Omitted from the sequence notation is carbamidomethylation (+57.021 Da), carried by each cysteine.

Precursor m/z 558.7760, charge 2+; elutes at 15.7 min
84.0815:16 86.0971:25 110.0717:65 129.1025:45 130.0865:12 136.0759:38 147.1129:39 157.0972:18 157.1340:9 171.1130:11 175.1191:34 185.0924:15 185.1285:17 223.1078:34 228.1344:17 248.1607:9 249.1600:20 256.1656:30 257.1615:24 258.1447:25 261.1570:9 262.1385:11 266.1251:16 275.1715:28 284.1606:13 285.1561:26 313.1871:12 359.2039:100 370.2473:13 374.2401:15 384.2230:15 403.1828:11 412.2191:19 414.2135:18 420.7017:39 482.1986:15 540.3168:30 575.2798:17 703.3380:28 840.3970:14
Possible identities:
1) YLHQTDPSR, secure
Modifications: none; Elemental formula: C48H73N15O16; Theoretical neutral mass: 1115.5360 Da; Precursor mass error: +1.3 ppm; Bonds covered: 5 of 8; Protein match: Uncharacterized integrin beta-like protein C05D9.3 (C05D9.3, Q9GYK2); Protein positions: 123-131; Species: Caenorhabditis elegans
Peak labels:
86.0971  immonium L/I
110.0717  immonium H
136.0759  immonium Y
157.0972  PS-CO internal
175.1191  y1
185.0924  PS internal
249.1600  a2
266.1251  HQ internal
359.2039  y3
414.2135  b3
420.7017  y7²⁺
482.1986  HQTD internal
575.2798  y5
703.3380  y6
840.3970  y7

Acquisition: Species in the dataset: Caenorhabditis elegans and Homo sapiens. The peptides come from proteins digested with trypsin. Instrument = Q Exactive HF; fragmentation = HCD.